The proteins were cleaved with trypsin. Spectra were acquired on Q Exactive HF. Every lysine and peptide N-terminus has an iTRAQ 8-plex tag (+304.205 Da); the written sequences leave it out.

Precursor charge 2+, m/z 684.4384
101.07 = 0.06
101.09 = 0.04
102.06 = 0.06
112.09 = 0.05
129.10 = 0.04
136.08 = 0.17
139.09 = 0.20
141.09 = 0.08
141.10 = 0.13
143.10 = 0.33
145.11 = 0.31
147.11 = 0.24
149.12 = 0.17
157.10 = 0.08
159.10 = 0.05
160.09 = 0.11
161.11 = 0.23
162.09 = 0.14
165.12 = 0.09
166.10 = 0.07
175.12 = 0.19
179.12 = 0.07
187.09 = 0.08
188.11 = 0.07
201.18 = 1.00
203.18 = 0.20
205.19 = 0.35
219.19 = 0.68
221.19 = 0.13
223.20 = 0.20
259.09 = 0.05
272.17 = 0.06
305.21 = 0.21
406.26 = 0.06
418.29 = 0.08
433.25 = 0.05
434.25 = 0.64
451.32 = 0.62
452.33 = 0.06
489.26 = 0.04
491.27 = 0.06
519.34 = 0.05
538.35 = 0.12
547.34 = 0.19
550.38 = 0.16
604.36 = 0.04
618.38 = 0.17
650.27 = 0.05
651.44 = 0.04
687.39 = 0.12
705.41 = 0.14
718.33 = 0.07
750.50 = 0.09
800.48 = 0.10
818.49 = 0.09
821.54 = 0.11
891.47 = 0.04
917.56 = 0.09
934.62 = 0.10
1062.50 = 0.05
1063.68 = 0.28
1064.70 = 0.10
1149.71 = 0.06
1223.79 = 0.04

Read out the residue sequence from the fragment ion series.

For the precursor at m/z 684.4384 in charge state 2+, the neutral mass is 1366.862 Da.

The y ions, taken from the C-terminus, build up from water plus a proton (19.018):
y1 451.32: +432.30 = K(+304.21)
y2 550.38: +99.06 = V
y4 750.50: +200.12 = a mass that would fit L/I + S, or T + V
y5 821.54: +71.04 = A
y6 934.62: +113.08 = L/I
Interval from the last y ion to the full peptide (MH+): 433.25 = E with the terminal +304.21

b series, reading in from the N-terminus, initial value a proton (1.007):
b1 434.25: +433.24 = E with the terminal +304.21
b2 547.34: +113.09 = L/I
b3 618.38: +71.04 = A
b4 705.41: +87.03 = S
b5 818.49: +113.08 = L/I
b6 917.56: +99.07 = V
What is left from the last b ion to MH+ less water: 432.30 = K(+304.21)

This spectrum was matched to EIASIVK, which has a computed mass of 1366.865 Da. Telling L from I takes more than these masses.

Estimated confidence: 98%
Annotated peaks:
451.32: y1
550.38: y2
750.50: y4
821.54: y5
934.62: y6
434.25: b1
547.34: b2
618.38: b3
705.41: b4
818.49: b5
917.56: b6
687.39: b4-H2O
800.48: b5-H2O
406.26: a1
519.34: a2
102.06: E immonium
305.21: cleaved tag